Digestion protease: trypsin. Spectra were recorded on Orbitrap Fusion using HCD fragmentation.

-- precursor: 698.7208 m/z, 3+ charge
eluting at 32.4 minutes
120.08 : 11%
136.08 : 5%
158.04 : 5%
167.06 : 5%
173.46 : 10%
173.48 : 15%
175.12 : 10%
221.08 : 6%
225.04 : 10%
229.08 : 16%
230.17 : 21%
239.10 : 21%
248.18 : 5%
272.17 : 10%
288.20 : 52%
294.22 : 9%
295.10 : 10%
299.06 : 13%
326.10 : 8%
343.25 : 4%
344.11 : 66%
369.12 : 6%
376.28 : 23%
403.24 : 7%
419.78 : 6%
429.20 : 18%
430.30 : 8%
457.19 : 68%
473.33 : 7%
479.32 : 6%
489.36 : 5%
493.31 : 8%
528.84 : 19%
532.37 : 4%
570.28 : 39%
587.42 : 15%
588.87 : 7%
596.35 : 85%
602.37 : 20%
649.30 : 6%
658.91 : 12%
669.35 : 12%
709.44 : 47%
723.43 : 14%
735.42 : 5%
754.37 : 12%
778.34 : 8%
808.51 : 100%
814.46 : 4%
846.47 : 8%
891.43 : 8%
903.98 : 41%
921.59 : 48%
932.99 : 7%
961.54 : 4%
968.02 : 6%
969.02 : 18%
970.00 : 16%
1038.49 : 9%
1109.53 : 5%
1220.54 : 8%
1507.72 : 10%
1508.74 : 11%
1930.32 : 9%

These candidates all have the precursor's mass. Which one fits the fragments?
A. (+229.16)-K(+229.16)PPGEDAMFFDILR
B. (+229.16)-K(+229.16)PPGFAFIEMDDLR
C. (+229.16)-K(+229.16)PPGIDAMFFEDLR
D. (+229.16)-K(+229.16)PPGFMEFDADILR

B, peptide (+229.16)-K(+229.16)PPGFAFIEMDDLR.

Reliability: 0.99
Peak labels:
* 288.20 = y2
* 903.98 = b12^2+
* 230.17 = intact tag
* 602.37 = b7^2+
* 528.84 = b6^2+
* 587.42 = b1
* 723.43 = b9^2+
* 754.37 = y13^2+
* 658.91 = b8^2+
* 120.08 = imm. F
* 1508.74 = y13 13C
* 175.12 = y1
* 1507.72 = y13
* 1038.49 = y8
* 294.22 = b1^2+
* 778.34 = y6
* 846.47 = b11^2+
* 891.43 = y7
* 493.31 = b5^2+
* 403.24 = y3
* 649.30 = y5
* 419.78 = b4^2+
* 1109.53 = y9